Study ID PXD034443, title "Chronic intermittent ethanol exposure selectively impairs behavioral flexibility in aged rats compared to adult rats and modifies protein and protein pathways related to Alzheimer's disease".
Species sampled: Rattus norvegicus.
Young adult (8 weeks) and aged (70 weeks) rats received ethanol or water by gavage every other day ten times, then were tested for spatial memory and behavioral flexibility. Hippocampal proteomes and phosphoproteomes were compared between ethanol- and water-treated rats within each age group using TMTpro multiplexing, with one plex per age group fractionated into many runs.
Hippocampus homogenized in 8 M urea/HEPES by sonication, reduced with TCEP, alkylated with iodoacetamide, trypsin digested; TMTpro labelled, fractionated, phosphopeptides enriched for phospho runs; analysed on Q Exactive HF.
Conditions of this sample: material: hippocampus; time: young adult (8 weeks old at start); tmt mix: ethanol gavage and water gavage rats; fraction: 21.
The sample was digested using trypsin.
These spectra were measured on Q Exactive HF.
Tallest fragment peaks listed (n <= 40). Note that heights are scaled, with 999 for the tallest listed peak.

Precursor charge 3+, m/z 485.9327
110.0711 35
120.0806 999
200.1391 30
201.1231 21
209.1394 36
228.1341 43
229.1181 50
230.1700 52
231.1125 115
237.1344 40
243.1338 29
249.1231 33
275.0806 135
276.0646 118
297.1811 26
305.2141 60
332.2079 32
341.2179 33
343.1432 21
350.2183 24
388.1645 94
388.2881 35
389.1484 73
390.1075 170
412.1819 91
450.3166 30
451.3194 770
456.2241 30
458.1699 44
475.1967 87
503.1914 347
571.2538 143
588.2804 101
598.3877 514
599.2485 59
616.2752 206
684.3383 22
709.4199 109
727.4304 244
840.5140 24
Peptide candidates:
1. IDC(cam)NLLEFK(tmtpro)	99%
Formula: C59[13C]7H107N13[15N]2O19S
Calculated monoisotopic mass: 1454.7764 Da
Precursor mass error: -0.1 ppm
Share of listed intensity explained: 84%
Backbone bonds with an ion: 7 of 8
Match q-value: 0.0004
Neutral mass: 1454.776 Da
Ion assignments:
120.08: imm(F)
451.32: y1
598.39: y2
503.19: b4
727.43: y3
616.28: b5
390.11: int. DC(cam)N
275.08: int. C(cam)N
276.06: int. DC(cam)
709.42: y3-H2O
588.28: a5
388.16: int. C(cam)NL
475.20: a4
389.15: b3
305.21: intact tag
599.25: b5-NH3
229.12: b2
228.13: int. NL
341.22: int. NLL
200.14: int. NL-CO
243.13: int. LE
840.51: y4
201.12: a2